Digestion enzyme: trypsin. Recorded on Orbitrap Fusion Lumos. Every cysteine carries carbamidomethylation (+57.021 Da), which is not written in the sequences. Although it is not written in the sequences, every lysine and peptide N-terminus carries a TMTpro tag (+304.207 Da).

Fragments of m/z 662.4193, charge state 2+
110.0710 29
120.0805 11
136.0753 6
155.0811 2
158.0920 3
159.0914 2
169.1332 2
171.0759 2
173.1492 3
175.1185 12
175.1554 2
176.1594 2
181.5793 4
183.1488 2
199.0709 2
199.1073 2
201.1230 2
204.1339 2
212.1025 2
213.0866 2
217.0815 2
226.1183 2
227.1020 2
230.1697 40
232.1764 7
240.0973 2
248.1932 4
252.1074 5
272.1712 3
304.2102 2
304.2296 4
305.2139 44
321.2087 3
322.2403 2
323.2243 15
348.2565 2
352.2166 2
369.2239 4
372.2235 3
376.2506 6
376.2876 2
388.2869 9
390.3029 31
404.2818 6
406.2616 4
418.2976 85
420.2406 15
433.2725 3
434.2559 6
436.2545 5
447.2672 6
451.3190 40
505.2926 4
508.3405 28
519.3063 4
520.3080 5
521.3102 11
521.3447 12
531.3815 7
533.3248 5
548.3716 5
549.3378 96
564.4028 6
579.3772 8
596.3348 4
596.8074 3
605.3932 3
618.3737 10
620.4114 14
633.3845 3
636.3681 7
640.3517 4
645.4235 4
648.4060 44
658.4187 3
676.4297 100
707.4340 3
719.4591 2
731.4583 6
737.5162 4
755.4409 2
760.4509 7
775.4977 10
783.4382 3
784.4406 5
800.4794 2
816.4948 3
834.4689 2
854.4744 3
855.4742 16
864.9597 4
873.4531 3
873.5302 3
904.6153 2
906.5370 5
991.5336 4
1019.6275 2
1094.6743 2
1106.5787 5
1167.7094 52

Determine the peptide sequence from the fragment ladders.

The precursor sits at m/z 662.4193 with charge 2+, so the neutral mass is 1322.824 Da.

Here is the y series, read from the C-terminus and starting from water plus a proton (19.018):
y1 451.3190: +432.3012 = K(+304.21)
y2 508.3405: +57.0215 = G
y3 579.3772: +71.0367 = A
y4 676.4297: +97.0525 = P
y5 775.4977: +99.0680 = V
y6 906.5370: +131.0393 = M
Subtract the last y ion from the whole peptide (MH+): 417.29 = L/I with the terminal +304.21

Series: b; read from: N-terminus; start: a proton (1.007):
b1 418.2976: +417.2903 = L/I with the terminal +304.21
b2 549.3378: +131.0402 = M
b3 648.4060: +99.0682 = V
b5 816.4948: +168.0888 = possibly A + P
End of the b ladder to MH+ - H2O: 489.33 = possibly G + K(+304.21)

The match is the peptide LMVPAGK. Its calculated mass is 1322.824 Da. The masses do not tell L from I, so that choice is not read from the ladders.

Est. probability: 99%
Peak identities:
mz,ion
226.12,internal-PAG
305.21,cleaved tag
390.30,a1
418.30,b1
451.32,y1
508.34,y2
521.34,a2
549.34,b2
579.38,y3
620.41,a3
648.41,b3
658.42,y4-18
676.43,y4
775.50,y5
816.49,b5
906.54,y6